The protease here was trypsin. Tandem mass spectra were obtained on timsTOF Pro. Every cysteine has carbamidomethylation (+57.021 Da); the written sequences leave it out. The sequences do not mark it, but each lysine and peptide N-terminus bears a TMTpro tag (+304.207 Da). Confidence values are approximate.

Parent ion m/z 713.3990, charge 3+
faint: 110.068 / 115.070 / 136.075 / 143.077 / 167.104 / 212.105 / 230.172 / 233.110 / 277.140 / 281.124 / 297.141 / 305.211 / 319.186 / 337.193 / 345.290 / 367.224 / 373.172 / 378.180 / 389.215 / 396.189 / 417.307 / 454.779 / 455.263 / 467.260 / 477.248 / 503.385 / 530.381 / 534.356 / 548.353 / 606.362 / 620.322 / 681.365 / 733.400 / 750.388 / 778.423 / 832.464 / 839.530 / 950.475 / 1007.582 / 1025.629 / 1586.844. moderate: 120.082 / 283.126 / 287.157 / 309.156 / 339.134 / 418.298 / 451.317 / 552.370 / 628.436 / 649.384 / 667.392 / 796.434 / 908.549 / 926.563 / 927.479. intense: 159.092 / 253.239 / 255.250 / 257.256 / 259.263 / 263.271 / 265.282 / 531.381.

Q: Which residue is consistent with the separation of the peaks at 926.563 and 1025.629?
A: Gap: 99.066 | Match: valine (V) | Residue mass: 99.068

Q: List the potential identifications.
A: ILPPNSVWMEDTK
P(correct): 99%
Alternative assignments: none found

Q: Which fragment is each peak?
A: b2 531.381, W immonium 159.092, y4 796.434, b1 418.298, y5 927.479, y2 552.370, y3 667.392, b3 628.436, b6-18 908.549, y1 451.317, b6 926.563, internal-PPN 309.156, y3-18 649.384, b7 1025.629, y4-18 778.423, internal-PPNS 396.189, a2 503.385, b5 839.530, y2-18 534.356

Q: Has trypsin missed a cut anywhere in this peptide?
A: No, none.

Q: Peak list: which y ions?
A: y1, y2, y3, y4 and y5.